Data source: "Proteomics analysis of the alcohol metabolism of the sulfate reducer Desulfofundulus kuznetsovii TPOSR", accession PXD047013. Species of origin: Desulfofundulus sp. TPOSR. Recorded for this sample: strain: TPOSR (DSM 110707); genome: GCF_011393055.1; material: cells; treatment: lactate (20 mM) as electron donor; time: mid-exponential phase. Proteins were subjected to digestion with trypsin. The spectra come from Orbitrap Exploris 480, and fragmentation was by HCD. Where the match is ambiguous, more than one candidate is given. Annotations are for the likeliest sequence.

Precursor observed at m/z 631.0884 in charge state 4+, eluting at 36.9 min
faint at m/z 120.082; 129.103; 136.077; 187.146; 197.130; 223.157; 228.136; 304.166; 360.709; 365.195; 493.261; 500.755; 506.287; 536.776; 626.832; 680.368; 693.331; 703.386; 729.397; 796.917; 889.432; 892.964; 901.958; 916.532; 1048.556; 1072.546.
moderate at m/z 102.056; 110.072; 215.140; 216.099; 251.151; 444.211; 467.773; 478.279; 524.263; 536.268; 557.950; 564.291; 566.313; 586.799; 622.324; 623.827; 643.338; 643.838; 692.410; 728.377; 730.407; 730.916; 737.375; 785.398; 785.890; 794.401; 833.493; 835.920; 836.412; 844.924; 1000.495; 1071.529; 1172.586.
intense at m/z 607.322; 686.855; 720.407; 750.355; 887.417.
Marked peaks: 564.291 -> y5, 693.331 -> y6, 750.355 -> y7, 887.417 -> y8, 444.211 -> y8²⁺, 1000.495 -> y9, 500.755 -> y9²⁺, 1071.529 -> y10, 536.268 -> y10²⁺, 1172.586 -> y11, 586.799 -> y11²⁺, 643.338 -> y12²⁺, 686.855 -> y13²⁺, 737.375 -> y14²⁺, 794.401 -> y15²⁺, 844.924 -> y16²⁺, 251.151 -> b2, 365.195 -> b3, 478.279 -> b4, 607.322 -> b5, 304.166 -> b5²⁺, 720.407 -> b6, 360.709 -> b6²⁺, 833.493 -> b7, 467.773 -> b8²⁺, 728.377 -> y14-H2O²⁺, 785.398 -> y15-H2O²⁺, 785.890 -> y15-NH3²⁺, 835.920 -> y16-H2O²⁺, 836.412 -> y16-NH3²⁺, 703.386 -> b6-NH3, 916.532 -> b8-H2O, 566.313 -> b10-H2O²⁺, 223.157 -> a2, 692.410 -> a6, 626.832 -> precursor-NH3⁴⁺, 187.146 -> LT-CO internal, 197.130 -> LT-H2O internal, 215.140 -> LT internal, 216.099 -> TN internal, 228.136 -> LN internal, 102.056 -> Imm-E, 110.072 -> Imm-H, 120.082 -> Imm-F, 643.838 -> y12²⁺ iso1
Candidate: HLNIEILTNTSLTALHGEAGNFR
Confidence: very strong, 99%
Modified residues: none
Monoisotopic mass: 2520.3085 Da
Matched intensity: 85%
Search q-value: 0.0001
Protein match: NADPH-dependent glutamate synthase beta chain (SAMN02745219_00786, A0A1M6CWT1)
Position in protein: 74-96
Measured neutral mass: 2520.324 Da